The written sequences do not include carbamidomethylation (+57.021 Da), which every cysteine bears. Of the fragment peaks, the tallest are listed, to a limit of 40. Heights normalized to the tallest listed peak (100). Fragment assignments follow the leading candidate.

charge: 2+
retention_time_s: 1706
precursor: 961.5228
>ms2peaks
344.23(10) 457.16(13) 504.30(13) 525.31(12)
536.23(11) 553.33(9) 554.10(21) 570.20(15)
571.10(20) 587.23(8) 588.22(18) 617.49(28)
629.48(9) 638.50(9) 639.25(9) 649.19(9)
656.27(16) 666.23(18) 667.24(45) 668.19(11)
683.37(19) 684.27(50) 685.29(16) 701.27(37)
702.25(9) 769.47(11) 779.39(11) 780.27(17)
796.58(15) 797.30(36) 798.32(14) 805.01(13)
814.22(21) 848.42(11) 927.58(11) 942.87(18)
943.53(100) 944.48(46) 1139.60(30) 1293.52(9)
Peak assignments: y11 = 1139.60 | y15++ = 805.01 | y16++ = 848.42 | y9 = 927.58 | b12 = 1293.52 | y6 = 629.48
Best match: LLSPEKDPDALNPTNLGK (weak) / VNDVSAPRLRINNYYK (very weak)

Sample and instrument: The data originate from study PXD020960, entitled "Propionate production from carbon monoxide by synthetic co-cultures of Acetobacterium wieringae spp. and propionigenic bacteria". Species listed for the study: Acetobacterium wieringae and Anaerotignum neopropionicum DSM 3847. Conditions of this sample: strain: Acetobacterium wieringae strain JM + Anaerotignum neopropionicum DSM 3847; material: cell pellet; treatment: carbon monoxide with 20 mM acetate; medium: basal medium with 1 mM formate, 0.1 g/L yeast extract, 20 mM acetate, CO/N2/CO2 (50:30:20) headspace; time: day 15; extract: SDS lysate, in-gel trypsin digest; fraction: gel slice 1. Proteins were digested with trypsin. Acquired on LTQ Orbitrap with CID. Fragments were measured at unit resolution, so match them within 0.5 m/z.